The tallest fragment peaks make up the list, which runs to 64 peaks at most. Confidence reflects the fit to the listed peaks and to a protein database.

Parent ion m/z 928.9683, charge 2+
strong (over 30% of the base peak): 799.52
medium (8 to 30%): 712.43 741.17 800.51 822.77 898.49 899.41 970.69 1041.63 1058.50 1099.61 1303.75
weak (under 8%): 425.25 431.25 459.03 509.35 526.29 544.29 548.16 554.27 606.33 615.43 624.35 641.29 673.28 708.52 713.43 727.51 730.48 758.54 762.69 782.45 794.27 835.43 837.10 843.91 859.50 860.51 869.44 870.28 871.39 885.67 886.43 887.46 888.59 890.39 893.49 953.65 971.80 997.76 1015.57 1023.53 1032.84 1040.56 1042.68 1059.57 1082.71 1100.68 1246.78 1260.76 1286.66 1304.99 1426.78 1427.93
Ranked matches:
1) GIYGYGFEK(carb)PSAIQQR - 90%
Formula: C84H125N23O25
Mass error: +0.2 ppm
Explained intensity: 61%
Backbone bonds with an ion: 8 of 15
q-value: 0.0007
Order not shown by the fragments: G1-Y5, P10-S11, Q14-R16
Fragment ions: y3 at 431.25; y4 at 544.29; b5 at 554.27; y5 at 615.43; a7 at 730.48; b7 at 758.54; y7-NH3 at 782.45; y7 at 799.52; y7 isotope at 800.51; a8 at 859.50; b8-H2O at 869.44; b8-H2O isotope at 870.28; b8 at 887.46; b8 isotope at 888.59; y8-NH3 at 953.65; y8 at 970.69; y8 isotope at 971.80; b9-H2O at 1040.56; b9-NH3 at 1041.63; b9-NH3 isotope at 1042.68; b9 at 1058.50; b9 isotope at 1059.57; y9-NH3 at 1082.71; y9 at 1099.61; y9 isotope at 1100.68; y10 at 1246.78; y11-NH3 at 1286.66; y11 at 1303.75; b13 at 1426.78; b13 isotope at 1427.93

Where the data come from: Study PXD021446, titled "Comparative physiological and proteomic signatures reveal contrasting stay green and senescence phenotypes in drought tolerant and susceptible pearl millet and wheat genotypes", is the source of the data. Organisms in this study: Triticum aestivum and [Pennisetum] glaucum subsp. monodii. Sample conditions: extract: total protein, SDS-PAGE pre-fractionated, in-gel tryptic digest. enzyme=trypsin. Precursors were fragmented using CID; instrument: LTQ Orbitrap Elite. MS2 resolution: low (0.5 m/z tolerance).